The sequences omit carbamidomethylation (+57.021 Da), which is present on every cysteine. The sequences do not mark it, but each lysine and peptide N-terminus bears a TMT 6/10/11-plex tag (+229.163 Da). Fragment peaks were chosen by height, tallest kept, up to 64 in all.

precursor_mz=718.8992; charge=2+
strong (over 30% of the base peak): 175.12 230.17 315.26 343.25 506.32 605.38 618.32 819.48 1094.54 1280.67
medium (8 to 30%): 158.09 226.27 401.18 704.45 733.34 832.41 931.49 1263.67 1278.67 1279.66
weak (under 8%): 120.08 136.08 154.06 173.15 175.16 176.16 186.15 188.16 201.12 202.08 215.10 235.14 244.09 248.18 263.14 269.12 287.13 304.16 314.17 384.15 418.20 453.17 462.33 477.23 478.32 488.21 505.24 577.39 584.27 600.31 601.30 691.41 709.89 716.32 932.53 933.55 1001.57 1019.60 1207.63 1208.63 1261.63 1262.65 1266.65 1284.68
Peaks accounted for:
136.08 → imm. Y
158.09 → y1-NH3
175.12 → y1
201.12 → internal-LS
202.08 → internal-SN
215.10 → internal-VD
230.17 → intact tag
235.14 → internal-YV-CO
244.09 → internal-NE
263.14 → internal-YV
287.13 → y2-NH3
304.16 → y2
314.17 → internal-VVD
315.26 → a1
343.25 → b1
401.18 → y3-NH3
418.20 → y3
477.23 → internal-YVVD
478.32 → a2
488.21 → y4-NH3
505.24 → y4
506.32 → b2
577.39 → a3
600.31 → y5-H2O
601.30 → y5-NH3
605.38 → b3
618.32 → y5
704.45 → b4
709.89 → prec-H2O^2
716.32 → y6-NH3
733.34 → y6
819.48 → b5
832.41 → y7
931.49 → y8
1019.60 → b7
1094.54 → y9
Best match: IYVVDLSNER
Posterior probability: 99%
PTMs: only the fixed ones
Elemental formula: C61[13C]4H106N15[15N]O20
Calculated monoisotopic mass: 1435.7874 Da
Share of listed intensity explained: 76%
Cleavages seen: 9 of 9

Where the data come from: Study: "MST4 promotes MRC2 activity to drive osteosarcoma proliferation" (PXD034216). The sample was sourced from Homo sapiens. Recorded for this sample: strain: SaOS-2; material: osteosarcoma cells; tmt mix: MST4 overexpression and empty vector control, three replicates each. enzyme=trypsin. Spectra were recorded on Orbitrap Fusion using HCD fragmentation.